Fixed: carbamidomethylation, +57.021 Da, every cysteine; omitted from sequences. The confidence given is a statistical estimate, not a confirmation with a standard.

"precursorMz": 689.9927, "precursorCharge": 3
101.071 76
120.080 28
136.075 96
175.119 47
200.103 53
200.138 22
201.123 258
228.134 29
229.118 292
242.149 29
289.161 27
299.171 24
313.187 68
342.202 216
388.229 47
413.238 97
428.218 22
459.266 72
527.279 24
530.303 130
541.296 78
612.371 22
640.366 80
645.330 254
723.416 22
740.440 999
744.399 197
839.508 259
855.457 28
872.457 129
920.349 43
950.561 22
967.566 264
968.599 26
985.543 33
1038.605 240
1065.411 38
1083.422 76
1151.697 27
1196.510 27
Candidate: DIGSGPYDDYLQVDAAVNR
Confidence: 0.99
Modifications: none
Formula: C89H134N24O33
Explained intensity: 41%
Bond coverage: 10 of 18
Fragment assignments:
- 101.071: imm. Q
- 136.075: imm. Y
- 175.119: y1
- 201.123: a2
- 229.118: b2
- 242.149: AAV internal
- 289.161: y2
- 388.229: y3
- 428.218: y8-NH3++
- 459.266: y4
- 530.303: y5
- 645.330: y6
- 744.399: y7
- 872.457: y8
- 985.543: y9
- 1065.411: b10-H2O
- 1083.422: b10
- 1196.510: b11
Probably mixed in: DLLAQVPLQNIR (2+), giving b3 342.202, b4 413.238, b5 541.296, b6 640.366, y6 740.440, y7 839.508, y8 967.566, y9 1038.605

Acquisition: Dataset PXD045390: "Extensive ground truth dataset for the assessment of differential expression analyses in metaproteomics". enzyme=trypsin. Fragmentation by HCD; spectra measured on Orbitrap Exploris 480.